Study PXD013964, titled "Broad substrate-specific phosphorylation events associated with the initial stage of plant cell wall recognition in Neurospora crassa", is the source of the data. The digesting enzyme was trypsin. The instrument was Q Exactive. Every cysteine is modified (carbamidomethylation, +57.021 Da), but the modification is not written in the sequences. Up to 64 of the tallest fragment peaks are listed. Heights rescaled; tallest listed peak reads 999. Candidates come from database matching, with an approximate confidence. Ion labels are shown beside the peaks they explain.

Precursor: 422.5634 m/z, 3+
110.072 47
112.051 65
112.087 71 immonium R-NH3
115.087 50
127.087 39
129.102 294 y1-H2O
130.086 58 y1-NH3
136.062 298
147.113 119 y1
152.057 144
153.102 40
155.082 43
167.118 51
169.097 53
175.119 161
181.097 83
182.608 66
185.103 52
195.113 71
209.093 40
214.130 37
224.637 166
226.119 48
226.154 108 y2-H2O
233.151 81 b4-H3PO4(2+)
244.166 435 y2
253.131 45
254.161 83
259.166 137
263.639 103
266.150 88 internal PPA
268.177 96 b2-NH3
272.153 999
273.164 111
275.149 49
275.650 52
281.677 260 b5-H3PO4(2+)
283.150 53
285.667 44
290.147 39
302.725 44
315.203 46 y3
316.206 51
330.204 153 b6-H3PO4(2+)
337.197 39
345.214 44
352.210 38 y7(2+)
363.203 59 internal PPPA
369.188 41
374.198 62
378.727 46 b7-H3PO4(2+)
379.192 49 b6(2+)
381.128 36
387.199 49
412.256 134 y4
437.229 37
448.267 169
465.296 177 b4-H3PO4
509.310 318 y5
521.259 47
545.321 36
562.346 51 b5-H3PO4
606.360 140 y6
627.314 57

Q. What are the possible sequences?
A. KRPT(+79.97)PPPPAPK
Estimated probability: 0.99

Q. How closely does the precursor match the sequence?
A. -0.7 ppm, based on a calculated m/z of 422.5637.

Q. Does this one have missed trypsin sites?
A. 1 left uncut: after K1.